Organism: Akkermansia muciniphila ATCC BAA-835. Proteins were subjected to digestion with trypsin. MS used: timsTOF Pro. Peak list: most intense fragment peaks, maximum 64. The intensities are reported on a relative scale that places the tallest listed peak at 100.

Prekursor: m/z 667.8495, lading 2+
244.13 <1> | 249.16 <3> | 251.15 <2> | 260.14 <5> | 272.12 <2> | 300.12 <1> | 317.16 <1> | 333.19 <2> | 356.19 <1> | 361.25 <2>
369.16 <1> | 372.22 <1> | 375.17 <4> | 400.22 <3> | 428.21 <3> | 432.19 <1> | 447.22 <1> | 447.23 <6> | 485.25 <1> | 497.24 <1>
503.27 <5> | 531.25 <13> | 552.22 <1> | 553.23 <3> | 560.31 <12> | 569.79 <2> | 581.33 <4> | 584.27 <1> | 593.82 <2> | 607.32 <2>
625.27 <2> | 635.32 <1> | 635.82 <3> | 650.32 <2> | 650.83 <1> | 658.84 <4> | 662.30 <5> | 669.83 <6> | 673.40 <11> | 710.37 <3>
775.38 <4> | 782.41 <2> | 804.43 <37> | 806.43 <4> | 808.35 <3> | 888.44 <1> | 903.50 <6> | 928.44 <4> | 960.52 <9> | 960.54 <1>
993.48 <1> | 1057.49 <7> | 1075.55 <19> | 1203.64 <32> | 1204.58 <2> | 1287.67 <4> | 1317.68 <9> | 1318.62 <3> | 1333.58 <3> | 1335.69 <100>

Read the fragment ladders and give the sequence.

Neutral precursor mass: 1333.684 Da, from m/z 667.8495 at charge 2+.

y series | from C-terminus | start H2O + H+ (19.018):
y? 333.19: +314.17 = perhaps K + W (order unknown)
y? 447.23: +114.04 = N
y? 560.31: +113.08 = L/I
y? 673.40: +113.09 = L/I
y? 804.43: +131.03 = M
y? 903.50: +99.07 = V
y? 960.52: +57.02 = G
y? 1075.55: +115.03 = D
y? 1203.64: +128.09 = K
Beyond the last y ion, up to the whole peptide (MH+): 131.05 = M

b series, read from the N-terminus, beginning at a proton (1.007):
b2 260.14: +259.13 = perhaps K + M (order unknown)
b3 375.17: +115.03 = D
b4 432.19: +57.02 = G
b5 531.25: +99.06 = V
b6 662.30: +131.05 = M
b7 775.38: +113.08 = L/I

Result: MKDGVMLLN[314.17 Da], incomplete where a mass is shown. L = Leu or Ile.

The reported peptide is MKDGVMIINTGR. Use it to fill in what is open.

- TGR: calculated 314.170, observed 314.17
The whole peptide comes to 1333.685 Da, against 1333.684 measured.

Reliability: very strong
Peak annotations: [(333.19, "y3"), (447.23, "y4"), (560.31, "y5"), (673.40, "y6"), (804.43, "y7"), (903.50, "y8"), (960.52, "y9"), (1075.55, "y10"), (1203.64, "y11"), (260.14, "b2"), (375.17, "b3"), (432.19, "b4"), (531.25, "b5"), (662.30, "b6"), (775.38, "b7"), (658.84, "prec-H2O²⁺"), (244.13, "internal-KD"), (272.12, "internal-DGV"), (400.22, "internal-KDGV")]
Likely interfering peptide: YLEM(+15.99)AEGYITK (2+), giving b4 553.23, y5 581.33, y6 710.37, y8 928.44, y9 1057.49